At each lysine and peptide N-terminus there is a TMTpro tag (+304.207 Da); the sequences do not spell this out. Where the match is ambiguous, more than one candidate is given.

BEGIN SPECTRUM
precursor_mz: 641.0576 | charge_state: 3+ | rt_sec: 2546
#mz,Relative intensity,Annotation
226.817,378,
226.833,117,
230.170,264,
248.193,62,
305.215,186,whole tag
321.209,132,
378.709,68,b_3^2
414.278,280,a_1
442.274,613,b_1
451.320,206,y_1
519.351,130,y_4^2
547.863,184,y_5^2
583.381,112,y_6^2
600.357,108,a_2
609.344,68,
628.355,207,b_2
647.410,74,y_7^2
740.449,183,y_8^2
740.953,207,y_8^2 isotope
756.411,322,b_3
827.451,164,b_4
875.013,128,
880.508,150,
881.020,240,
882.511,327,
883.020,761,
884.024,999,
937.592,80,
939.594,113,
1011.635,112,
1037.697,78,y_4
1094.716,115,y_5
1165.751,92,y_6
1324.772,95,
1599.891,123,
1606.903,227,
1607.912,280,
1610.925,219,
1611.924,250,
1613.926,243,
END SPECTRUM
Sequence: HWQAGPGKK [almost certain, 99%]
Mods: only the fixed ones
Monoisotopic mass: 1920.1515 Da
Mass error: -0.3 ppm
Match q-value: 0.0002
Observed mass: 1920.151 Da

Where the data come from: The peptides result from digestion with trypsin. MS/MS acquired on Orbitrap Fusion Lumos.